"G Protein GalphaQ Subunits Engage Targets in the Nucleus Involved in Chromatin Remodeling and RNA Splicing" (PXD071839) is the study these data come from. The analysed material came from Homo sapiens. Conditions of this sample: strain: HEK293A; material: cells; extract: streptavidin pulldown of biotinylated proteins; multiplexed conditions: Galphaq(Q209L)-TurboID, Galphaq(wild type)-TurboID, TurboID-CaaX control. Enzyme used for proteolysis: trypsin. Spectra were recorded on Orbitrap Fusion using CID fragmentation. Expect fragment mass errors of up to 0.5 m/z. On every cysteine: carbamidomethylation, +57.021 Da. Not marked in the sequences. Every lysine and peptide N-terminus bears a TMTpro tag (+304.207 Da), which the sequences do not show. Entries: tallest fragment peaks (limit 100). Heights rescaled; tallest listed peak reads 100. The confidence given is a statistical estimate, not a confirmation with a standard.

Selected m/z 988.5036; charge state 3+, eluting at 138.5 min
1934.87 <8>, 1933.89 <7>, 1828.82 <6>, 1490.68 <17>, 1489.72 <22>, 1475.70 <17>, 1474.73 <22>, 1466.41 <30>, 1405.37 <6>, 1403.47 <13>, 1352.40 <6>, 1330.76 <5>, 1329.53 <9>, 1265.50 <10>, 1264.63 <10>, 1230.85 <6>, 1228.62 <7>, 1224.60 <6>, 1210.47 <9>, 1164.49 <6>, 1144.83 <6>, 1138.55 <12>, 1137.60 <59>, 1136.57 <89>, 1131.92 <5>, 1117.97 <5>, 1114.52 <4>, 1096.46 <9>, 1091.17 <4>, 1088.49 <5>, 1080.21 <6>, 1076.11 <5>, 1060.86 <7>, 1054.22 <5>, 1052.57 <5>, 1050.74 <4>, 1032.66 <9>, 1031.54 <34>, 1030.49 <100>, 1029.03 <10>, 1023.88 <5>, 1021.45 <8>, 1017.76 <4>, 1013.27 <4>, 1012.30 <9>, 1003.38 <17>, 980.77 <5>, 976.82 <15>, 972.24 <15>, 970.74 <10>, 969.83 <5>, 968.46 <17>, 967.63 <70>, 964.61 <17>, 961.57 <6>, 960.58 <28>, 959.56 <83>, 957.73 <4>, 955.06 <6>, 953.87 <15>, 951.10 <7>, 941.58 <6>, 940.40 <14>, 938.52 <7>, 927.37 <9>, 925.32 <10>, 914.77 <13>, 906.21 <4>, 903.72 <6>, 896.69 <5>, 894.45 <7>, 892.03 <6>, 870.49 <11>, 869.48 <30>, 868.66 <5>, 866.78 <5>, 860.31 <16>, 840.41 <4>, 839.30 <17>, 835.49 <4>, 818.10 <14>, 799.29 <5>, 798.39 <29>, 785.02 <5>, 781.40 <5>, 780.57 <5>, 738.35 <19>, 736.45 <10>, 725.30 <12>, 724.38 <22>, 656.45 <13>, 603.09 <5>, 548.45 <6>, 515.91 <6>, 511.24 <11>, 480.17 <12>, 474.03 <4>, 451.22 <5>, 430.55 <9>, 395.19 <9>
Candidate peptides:
- ANNNAAVAPTTCPLQPVTDPFAFSR, 99%
Modified residues: only the fixed ones
Matched intensity: 60%
Bonds covered: 13 of 24
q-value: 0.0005
Source protein: Protein transport protein Sec16A (SEC16A, O15027)
Position in protein: 35-59
Neutral mass: 2962.489 Da
Stretches of unproven order: A1-A5, P9-T10, P13-L14, P16-V17, P20-F21, A22-R25
Marked peaks: [(480.17, "y(4)"), (724.38, "y(6)"), (839.30, "y(7)"), (940.40, "y(8)"), (1136.57, "y(10)"), (1264.63, "y(11)"), (1474.73, "y(13)"), (738.35, "y(13)++"), (818.10, "y(14)++"), (868.66, "y(15)++"), (1933.89, "y(17)"), (967.63, "y(17)++"), (1052.57, "y(19)++"), (395.19, "b(5)++"), (959.56, "b(7)"), (1030.49, "b(8)"), (1228.62, "b(10)"), (1329.53, "b(11)"), (1489.72, "b(12)"), (914.77, "b(15)++"), (1021.45, "y(9)-H2O"), (1114.52, "y(21)-H2O++"), (736.45, "b(12)-H2O++"), (785.02, "b(13)-H2O++"), (953.87, "b(16)-H2O++"), (1054.22, "b(18)-H2O++"), (1003.38, "y(18)++ or b(17)-H2O++"), (725.30, "y(6) isotope"), (840.41, "y(7) isotope"), (941.58, "y(8) isotope"), (960.58, "b(7) isotope"), (1031.54, "b(8) isotope"), (1137.60, "y(10) isotope"), (1475.70, "y(13) isotope"), (1490.68, "b(12) isotope"), (1934.87, "y(17) isotope")]